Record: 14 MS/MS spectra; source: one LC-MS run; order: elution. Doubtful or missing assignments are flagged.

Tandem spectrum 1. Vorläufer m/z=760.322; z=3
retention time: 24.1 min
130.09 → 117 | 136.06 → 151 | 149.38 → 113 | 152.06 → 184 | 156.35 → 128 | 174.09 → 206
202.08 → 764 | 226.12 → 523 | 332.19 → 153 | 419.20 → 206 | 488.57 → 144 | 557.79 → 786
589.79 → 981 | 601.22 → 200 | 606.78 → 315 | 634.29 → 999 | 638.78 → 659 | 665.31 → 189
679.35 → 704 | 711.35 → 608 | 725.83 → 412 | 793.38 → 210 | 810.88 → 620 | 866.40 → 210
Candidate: NSGSSQGLGGS(ph)PGSHSHTTMANK (possible, 55%)
Neutral mass: 2277.944 Da
Marked peaks: 130.09 -> y1-NH3 | 174.09 -> a2 | 202.08 -> b2 | 332.19 -> y3 | 601.22 -> b7-NH3 | 634.29 -> y12 2+ | 725.83 -> y15-H3PO4 2+ | 810.88 -> y17-H3PO4 2+

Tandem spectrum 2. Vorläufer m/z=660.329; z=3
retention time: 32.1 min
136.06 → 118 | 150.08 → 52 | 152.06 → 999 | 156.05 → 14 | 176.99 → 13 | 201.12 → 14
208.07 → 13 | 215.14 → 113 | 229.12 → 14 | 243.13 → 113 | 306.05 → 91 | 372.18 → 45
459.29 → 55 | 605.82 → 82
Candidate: IEEVLSPEGSPSKS(ph)PSKK (unlikely, 30%) / IEEVLSPEGS(ph)PSKSPSKK (unlikely, 20%) / IEEVLSPEGSPS(ph)KSPSKK (unlikely, 5%)
Neutral mass: 1977.965 Da
Marked peaks for the first candidate: 215.14 -> a2 | 243.13 -> b2 | 372.18 -> b3 | 459.29 -> y4 | 605.82 -> y12-H3PO4 2+

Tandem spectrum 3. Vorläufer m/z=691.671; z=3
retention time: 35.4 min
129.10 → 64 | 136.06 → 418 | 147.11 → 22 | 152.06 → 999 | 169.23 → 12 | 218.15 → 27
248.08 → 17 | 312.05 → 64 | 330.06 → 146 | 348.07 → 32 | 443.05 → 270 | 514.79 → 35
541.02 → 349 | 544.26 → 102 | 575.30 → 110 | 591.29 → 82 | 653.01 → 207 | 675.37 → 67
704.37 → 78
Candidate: RYPSSISSS(ph)PQKDLTQAK (possible, 55%) / RYPSSIS(ph)SSPQKDLTQAK (unlikely, 15%) / RYPSSISS(ph)SPQKDLTQAK (unlikely, 15%)
Neutral mass: 2071.991 Da
Marked peaks for the first candidate: 129.10 -> y1-H2O | 147.11 -> y1 | 218.15 -> y2 | 514.79 -> y9 2+ | 591.29 -> b5 | 675.37 -> y6 | 704.37 -> b6

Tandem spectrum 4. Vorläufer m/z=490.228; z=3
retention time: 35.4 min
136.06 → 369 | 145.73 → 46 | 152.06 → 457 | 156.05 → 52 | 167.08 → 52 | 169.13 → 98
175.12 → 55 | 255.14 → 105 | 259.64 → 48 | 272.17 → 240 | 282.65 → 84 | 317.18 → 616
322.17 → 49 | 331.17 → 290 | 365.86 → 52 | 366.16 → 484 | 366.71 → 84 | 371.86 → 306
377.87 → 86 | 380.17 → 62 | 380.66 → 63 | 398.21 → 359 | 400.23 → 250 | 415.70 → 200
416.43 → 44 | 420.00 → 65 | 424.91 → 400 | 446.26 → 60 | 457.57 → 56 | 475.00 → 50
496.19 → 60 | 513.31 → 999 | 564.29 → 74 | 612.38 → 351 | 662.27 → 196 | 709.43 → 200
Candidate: ARST(ph)PS(ph)PVLQPR (likely, 65%) / ARS(ph)TPS(ph)PVLQPR (unlikely, 35%)
Neutral mass: 1467.662 Da
Marked peaks for the first candidate: 175.12 -> y1 | 255.14 -> y2-NH3 | 272.17 -> y2 | 380.17 -> b7-H3PO4 2+ | 398.21 -> b4-H3PO4 | 400.23 -> y3 | 457.57 -> precursor-H3PO4 3+ | 496.19 -> b4 | 513.31 -> y4 | 612.38 -> y5 | 662.27 -> b6-H3PO4 | 709.43 -> y6

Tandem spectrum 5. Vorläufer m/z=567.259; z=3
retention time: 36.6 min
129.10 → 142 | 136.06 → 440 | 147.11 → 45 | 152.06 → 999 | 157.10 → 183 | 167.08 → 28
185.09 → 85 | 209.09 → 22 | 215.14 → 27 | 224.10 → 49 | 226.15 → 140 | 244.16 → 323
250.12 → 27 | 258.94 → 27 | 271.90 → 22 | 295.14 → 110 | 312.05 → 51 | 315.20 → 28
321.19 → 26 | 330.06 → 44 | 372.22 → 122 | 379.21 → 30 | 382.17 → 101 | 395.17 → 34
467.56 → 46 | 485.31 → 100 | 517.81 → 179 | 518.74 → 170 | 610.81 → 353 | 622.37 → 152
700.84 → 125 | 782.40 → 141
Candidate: SPQS(ph)PGGNIC(cam)HLGAPK (possible, 60%) / S(ph)PQSPGGNIC(cam)HLGAPK (possible, 40%)
Neutral mass: 1698.755 Da
Marked peaks for the first candidate: 129.10 -> y1-H2O | 147.11 -> y1 | 157.10 -> a2 | 167.08 -> b2-H2O | 185.09 -> b2 | 226.15 -> y2-H2O | 244.16 -> y2 | 295.14 -> b3-H2O | 315.20 -> y3 | 372.22 -> y4 | 379.21 -> int(HLGA) | 382.17 -> b4-H3PO4 | 485.31 -> y5 | 610.81 -> y12 2+ | 622.37 -> y6 | 782.40 -> y7

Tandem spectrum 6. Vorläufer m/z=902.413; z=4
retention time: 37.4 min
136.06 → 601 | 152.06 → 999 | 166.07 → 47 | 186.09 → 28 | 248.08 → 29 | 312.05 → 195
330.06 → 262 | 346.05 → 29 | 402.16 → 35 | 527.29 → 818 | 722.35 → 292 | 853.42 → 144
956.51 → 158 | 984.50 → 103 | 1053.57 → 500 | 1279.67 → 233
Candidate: GQDTPKPAGQHGSLS(ph)PAAAHTAS(ph)PEPPTQSGPLTR (possible, 40%) / GQDTPKPAGQHGS(ph)LSPAAAHTAS(ph)PEPPTQSGPLTR (unlikely, 5%) / GQDT(ph)PKPAGQHGSLSPAAAHTAS(ph)PEPPTQSGPLTR (unlikely, 5%) / GQDTPKPAGQHGSLS(ph)PAAAHT(ph)ASPEPPTQSGPLTR (unlikely, 5%)
Neutral mass: 3605.623 Da
Marked peaks for the first candidate: 186.09 -> b2 | 402.16 -> b4 | 527.29 -> y10 2+ | 722.35 -> b15-H3PO4 2+ | 956.51 -> y9 | 984.50 -> y20-H3PO4 2+ | 1053.57 -> y10 | 1279.67 -> y12

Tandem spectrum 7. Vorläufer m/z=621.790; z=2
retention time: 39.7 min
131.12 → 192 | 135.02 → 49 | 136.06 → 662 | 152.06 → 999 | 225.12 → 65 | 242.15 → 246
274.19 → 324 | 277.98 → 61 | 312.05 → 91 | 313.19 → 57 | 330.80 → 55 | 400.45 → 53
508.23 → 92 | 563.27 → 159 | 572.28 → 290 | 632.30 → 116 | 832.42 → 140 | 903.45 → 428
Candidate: LQASLS(ph)SSDVR (possible, 60%) / LQAS(ph)LSSSDVR (unlikely, 30%)
Neutral mass: 1241.565 Da
Marked peaks for the first candidate: 225.12 -> b2-NH3 | 242.15 -> b2 | 274.19 -> y2 | 313.19 -> b3 | 563.27 -> y5 | 632.30 -> y6-H3PO4 | 832.42 -> y8-H3PO4 | 903.45 -> y9-H3PO4

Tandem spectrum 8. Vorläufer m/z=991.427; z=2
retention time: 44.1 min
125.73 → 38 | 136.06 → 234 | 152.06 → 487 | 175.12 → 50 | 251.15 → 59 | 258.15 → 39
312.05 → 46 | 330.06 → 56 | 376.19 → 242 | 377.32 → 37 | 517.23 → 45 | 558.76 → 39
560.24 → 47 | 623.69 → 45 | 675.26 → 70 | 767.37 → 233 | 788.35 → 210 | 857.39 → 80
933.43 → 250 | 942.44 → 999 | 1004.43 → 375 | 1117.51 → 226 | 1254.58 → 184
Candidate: VASGSDLHLTDIDS(ph)DSNR (confident, 98%)
Intensity explained: 70%
Neutral mass: 1980.839 Da
Marked peaks: 175.12 -> y1 | 251.15 -> int(LH) | 258.15 -> b3 | 376.19 -> y3 | 517.23 -> b6 | 560.24 -> y5-H3PO4 | 675.26 -> y6-H3PO4 | 767.37 -> b8 | 788.35 -> y7-H3PO4 | 857.39 -> y16-H3PO4 2+ | 942.44 -> precursor-H3PO4 2+ | 1004.43 -> y9-H3PO4 | 1117.51 -> y10-H3PO4 | 1254.58 -> y11-H3PO4

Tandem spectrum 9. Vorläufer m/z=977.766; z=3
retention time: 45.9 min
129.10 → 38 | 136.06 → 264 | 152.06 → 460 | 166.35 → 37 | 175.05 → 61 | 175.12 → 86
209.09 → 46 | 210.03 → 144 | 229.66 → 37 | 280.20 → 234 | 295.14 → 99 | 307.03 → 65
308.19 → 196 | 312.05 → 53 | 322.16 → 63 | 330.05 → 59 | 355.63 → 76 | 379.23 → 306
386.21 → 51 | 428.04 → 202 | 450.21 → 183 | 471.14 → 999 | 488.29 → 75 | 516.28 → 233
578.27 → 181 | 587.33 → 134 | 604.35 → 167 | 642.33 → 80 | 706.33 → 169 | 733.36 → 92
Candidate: QPPPLAPQS(ph)PQGGVM(ox)GGSNSNQQQQM(ox)R (unlikely, 25%) / QPPPLAPQSPQGGVM(ox)GGSNS(ph)NQQQQM(ox)R (unlikely, 20%) / QPPPLAPQSPQGGVM(ox)GGS(ph)NSNQQQQM(ox)R (unlikely, 15%)
Neutral mass: 2930.276 Da
Marked peaks for the first candidate: 175.12 -> y1 | 209.09 -> b2-NH3 | 308.19 -> int(PPL) | 322.16 -> y2 | 379.23 -> int(PPLA) | 386.21 -> y3-CH4SO | 450.21 -> y3 | 516.28 -> b5-NH3 | 578.27 -> y4 | 587.33 -> b6-NH3 | 604.35 -> b6 | 642.33 -> y5-CH4SO | 706.33 -> y5

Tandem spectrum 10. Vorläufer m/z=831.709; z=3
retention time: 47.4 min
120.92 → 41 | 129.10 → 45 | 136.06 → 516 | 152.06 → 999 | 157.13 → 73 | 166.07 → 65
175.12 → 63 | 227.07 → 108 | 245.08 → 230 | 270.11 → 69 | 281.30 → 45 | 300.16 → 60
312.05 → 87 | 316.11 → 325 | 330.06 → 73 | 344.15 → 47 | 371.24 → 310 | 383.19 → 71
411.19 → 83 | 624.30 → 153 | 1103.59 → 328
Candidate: EDALDDSVSSSSVHASPLASS(ph)PVR (unlikely, 25%) / EDALDDSVSSSSVHAS(ph)PLASSPVR (unlikely, 25%) / EDALDDSVSSSSVHASPLAS(ph)SPVR (unlikely, 5%)
Neutral mass: 2492.105 Da
Marked peaks for the first candidate: 175.12 -> y1 | 227.07 -> b2-H2O | 245.08 -> b2 | 300.16 -> int(DAL) | 316.11 -> b3 | 344.15 -> int(LDD) | 371.24 -> y3 | 411.19 -> b4-H2O | 1103.59 -> y11-H3PO4

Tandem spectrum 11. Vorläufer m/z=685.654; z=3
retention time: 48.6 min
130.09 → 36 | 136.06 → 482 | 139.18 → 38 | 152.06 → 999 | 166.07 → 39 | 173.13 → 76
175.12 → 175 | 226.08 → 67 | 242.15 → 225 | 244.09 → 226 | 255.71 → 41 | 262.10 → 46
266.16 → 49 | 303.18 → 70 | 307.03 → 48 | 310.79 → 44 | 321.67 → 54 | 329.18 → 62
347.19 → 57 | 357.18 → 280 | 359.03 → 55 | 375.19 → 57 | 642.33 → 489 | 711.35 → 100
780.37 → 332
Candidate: SSSLIQLTSQNSS(ph)PNQQR (likely, 80%) / SSSLIQLTSQNS(ph)SPNQQR (unlikely, 5%)
Neutral mass: 2053.940 Da
Marked peaks for the first candidate: 175.12 -> y1 | 244.09 -> b3-H2O | 262.10 -> b3 | 303.18 -> y2 | 321.67 -> y5 2+ | 347.19 -> a4 | 357.18 -> b4-H2O | 375.19 -> b4 | 642.33 -> y5 | 711.35 -> y6-H3PO4

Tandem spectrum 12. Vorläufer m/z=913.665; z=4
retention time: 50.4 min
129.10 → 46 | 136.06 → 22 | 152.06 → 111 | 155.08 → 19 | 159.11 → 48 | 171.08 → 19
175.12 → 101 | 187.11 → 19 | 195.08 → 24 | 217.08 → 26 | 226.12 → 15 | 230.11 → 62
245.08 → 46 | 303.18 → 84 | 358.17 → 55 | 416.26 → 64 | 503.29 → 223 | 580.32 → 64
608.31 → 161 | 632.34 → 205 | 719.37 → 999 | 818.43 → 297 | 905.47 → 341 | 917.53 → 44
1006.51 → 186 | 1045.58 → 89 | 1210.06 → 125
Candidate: TQQLHPVLQKPS(ph)VFGNDSDDDDETSVSESLQR (possible, 45%) / TQQLHPVLQKPSVFGNDS(ph)DDDDETSVSESLQR (possible, 40%)
Neutral mass: 3650.631 Da
Marked peaks for the first candidate: 159.11 -> int(SV-CO) | 175.12 -> y1 | 187.11 -> int(SV) | 217.08 -> int(SE) | 230.11 -> b2 | 245.08 -> int(DE) | 303.18 -> y2 | 358.17 -> b3 | 416.26 -> y3 | 503.29 -> y4 | 580.32 -> a5 | 608.31 -> b5 | 632.34 -> y5 | 719.37 -> y6 | 818.43 -> y7 | 905.47 -> y8 | 917.53 -> b8 | 1006.51 -> y9 | 1045.58 -> b9 | 1210.06 -> b22-H3PO4 2+

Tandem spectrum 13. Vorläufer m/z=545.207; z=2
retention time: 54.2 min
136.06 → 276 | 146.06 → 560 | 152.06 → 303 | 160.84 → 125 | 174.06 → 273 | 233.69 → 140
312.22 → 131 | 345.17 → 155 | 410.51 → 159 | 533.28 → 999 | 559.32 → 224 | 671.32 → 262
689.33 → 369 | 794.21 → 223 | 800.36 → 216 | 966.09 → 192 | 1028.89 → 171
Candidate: (ac)-MESS(ph)PFNR (likely, 80%) / (ac)-MES(ph)SPFNR (unlikely, 10%)
Neutral mass: 1088.399 Da
Marked peaks for the first candidate: 146.06 -> a1 | 174.06 -> b1 | 345.17 -> y6-H3PO4 2+ | 533.28 -> y4 | 689.33 -> y6-H3PO4

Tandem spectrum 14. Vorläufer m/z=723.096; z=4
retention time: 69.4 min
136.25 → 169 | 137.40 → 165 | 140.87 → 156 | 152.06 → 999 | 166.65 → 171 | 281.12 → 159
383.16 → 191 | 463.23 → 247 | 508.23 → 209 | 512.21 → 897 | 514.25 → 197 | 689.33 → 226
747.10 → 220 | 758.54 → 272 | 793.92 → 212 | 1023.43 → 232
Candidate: EAEALLQSMGLTPESPIVPPPM(ox)S(ph)PSSK (possible, 40%) / EAEALLQSMGLTPESPIVPPPM(ox)SPSS(ph)K (unlikely, 10%) / EAEALLQSMGLTPESPIVPPPM(ox)SPS(ph)SK (unlikely, 10%)
Neutral mass: 2888.355 Da
Marked peaks for the first candidate: 383.16 -> b4-H2O | 463.23 -> y9-H3PO4 2+ | 512.21 -> y9 2+ | 514.25 -> b5 | 1023.43 -> y9

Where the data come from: Taxonomy: Homo sapiens. Urea lysis, trypsin digestion, Oasis HLB desalting, TiO2 phosphopeptide enrichment; LC-MS/MS on Dionex UltiMate 3000 with Q Exactive Plus, 60 min gradient, data-dependent HCD acquisition. Recorded for this sample: material: cancer cell line. The sample was digested using trypsin. The instrument used was Q Exactive Plus.